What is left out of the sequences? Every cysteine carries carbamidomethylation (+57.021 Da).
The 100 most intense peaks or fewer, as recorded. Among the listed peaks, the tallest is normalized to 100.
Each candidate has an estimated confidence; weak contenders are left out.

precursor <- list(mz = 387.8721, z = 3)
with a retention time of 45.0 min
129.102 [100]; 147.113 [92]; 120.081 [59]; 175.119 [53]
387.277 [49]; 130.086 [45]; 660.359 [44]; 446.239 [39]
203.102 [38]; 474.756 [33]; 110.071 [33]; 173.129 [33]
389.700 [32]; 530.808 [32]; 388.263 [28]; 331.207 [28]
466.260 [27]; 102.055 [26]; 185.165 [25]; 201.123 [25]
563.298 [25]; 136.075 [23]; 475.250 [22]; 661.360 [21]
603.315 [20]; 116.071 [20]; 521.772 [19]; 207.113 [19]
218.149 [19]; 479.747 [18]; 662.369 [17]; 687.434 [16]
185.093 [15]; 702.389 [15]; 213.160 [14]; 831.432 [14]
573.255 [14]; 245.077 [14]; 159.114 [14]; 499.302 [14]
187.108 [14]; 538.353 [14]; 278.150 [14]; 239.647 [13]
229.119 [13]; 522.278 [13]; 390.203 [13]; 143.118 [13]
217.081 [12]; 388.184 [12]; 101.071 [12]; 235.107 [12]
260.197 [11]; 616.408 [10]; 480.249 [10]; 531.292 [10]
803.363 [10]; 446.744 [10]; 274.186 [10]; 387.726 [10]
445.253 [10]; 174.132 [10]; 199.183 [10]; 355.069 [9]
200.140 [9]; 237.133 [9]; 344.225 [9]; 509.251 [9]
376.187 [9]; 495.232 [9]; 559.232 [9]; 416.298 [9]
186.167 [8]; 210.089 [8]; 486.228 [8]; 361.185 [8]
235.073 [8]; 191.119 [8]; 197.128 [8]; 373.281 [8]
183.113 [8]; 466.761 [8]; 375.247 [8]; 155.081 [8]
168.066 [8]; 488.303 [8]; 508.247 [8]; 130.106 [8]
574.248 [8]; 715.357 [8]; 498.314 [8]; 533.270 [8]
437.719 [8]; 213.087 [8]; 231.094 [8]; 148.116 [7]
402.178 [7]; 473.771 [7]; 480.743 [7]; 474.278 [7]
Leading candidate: TEDEAKDIIK [high, 99%]
Formula: C49H84N12O20; Precursor mass error: +1.7 ppm; Bonds covered: 7 of 9; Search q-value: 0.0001; Residues the ladder does not order: T1-E2, D3-E4
Matched peaks: 102.06: imm E | 129.10: y1-H2O | 130.09: y1-NH3 | 130.11: y1-H2O 13C | 147.11: y1 | 148.12: y1 13C | 203.10: a2 | 213.09: b2-H2O | 231.09: b2 | 260.20: y2 | 344.23: y6++ | 373.28: y3 | 466.26: y8++ | 466.76: y8++ 13C | 488.30: y4 | 508.25: b9++ | 521.77: y9-H2O++ | 522.28: y9-H2O++ 13C | 616.41: y5 | 687.43: y6

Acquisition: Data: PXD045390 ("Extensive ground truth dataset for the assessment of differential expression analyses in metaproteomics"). Protease for the digest: trypsin. The peptide ions were fragmented by HCD; the mass spectrometer was Orbitrap Exploris 480.